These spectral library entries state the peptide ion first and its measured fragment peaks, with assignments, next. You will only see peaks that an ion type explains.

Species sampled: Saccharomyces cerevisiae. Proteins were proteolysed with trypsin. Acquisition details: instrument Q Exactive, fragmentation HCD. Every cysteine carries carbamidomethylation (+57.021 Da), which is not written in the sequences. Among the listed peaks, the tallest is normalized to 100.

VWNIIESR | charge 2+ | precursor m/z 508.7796
mz=72.08, I=23, label=imm V
mz=84.04, I=3, label=imm E-H2O
mz=86.10, I=100, label=imm L/I
mz=87.06, I=5, label=imm N
mz=102.05, I=5, label=imm E
mz=159.09, I=12, label=imm W
mz=175.12, I=10, label=y(1)
mz=258.16, I=13, label=a(2)
mz=262.15, I=11, label=y(2)
mz=286.15, I=13, label=b(2)
mz=391.19, I=4, label=y(3)
mz=400.20, I=5, label=b(3)
mz=504.28, I=14, label=y(4)
mz=617.36, I=7, label=y(5)
mz=714.38, I=3, label=y(6)-NH3
mz=731.40, I=34, label=y(6)
mz=917.48, I=3, label=y(7)
Assignment confidence: 99%

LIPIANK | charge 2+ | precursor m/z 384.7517
mz=70.07, I=23, label=imm P
mz=84.08, I=5, label=imm K-NH3
mz=86.10, I=100, label=imm L/I
mz=129.10, I=13, label=y(1)-H2O
mz=130.09, I=3, label=y(1)-NH3
mz=147.11, I=8, label=y(1)
mz=183.15, I=23, label=internal IP-CO
mz=186.09, I=1, label=internal AN
mz=199.18, I=75, label=a(2)
mz=211.14, I=12, label=internal IP
mz=227.17, I=11, label=b(2)
mz=243.14, I=1, label=y(2)-H2O
mz=244.13, I=2, label=y(2)-NH3
mz=261.15, I=11, label=y(2)
mz=263.16, I=1, label=y(5)-NH3²⁺
mz=271.67, I=44, label=y(5)²⁺
mz=282.18, I=7, label=internal PIA
mz=315.16, I=2, label=y(3)-NH3
mz=332.19, I=22, label=y(3)
mz=396.22, I=4, label=internal PIAN
mz=445.28, I=9, label=y(4)
mz=525.30, I=2, label=y(5)-NH3
mz=542.33, I=26, label=y(5)
Assignment confidence: 99%

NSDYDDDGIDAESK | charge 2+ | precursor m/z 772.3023
mz=129.10, I=28, label=y(1)-H2O
mz=136.08, I=33, label=imm Y
mz=147.11, I=27, label=y(1)
mz=174.09, I=17, label=a(2)
mz=184.07, I=18, label=b(2)-H2O
mz=185.06, I=14, label=b(2)-NH3
mz=202.08, I=98, label=b(2)
mz=216.13, I=13, label=y(2)-H2O
mz=234.14, I=100, label=y(2)
mz=300.08, I=16, label=b(3)-NH3
mz=317.11, I=32, label=b(3)
mz=345.18, I=18, label=y(3)-H2O
mz=434.22, I=26, label=y(4)
mz=549.25, I=31, label=y(5)
mz=719.35, I=54, label=y(7)
mz=949.40, I=25, label=y(9)
mz=1064.42, I=82, label=y(10)
mz=1227.51, I=25, label=y(11)
Assignment confidence: 99%

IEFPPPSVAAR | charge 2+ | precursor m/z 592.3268
mz=84.04, I=8, label=imm E-H2O
mz=86.10, I=100, label=imm L/I
mz=120.08, I=42, label=imm F
mz=175.12, I=12, label=y(1)
mz=195.11, I=8, label=internal PP
mz=215.14, I=44, label=a(2)
mz=217.13, I=23, label=internal FP-CO
mz=243.13, I=75, label=b(2)
mz=245.13, I=11, label=internal FP
mz=246.16, I=8, label=y(2)
mz=300.67, I=11, label=y(6)²⁺
mz=349.20, I=81, label=y(7)²⁺
mz=397.73, I=78, label=y(8)²⁺
mz=503.30, I=4, label=y(5)
mz=600.35, I=38, label=y(6)
mz=697.39, I=72, label=y(7)
mz=794.45, I=83, label=y(8)
mz=941.51, I=20, label=y(9)
Assignment confidence: 99%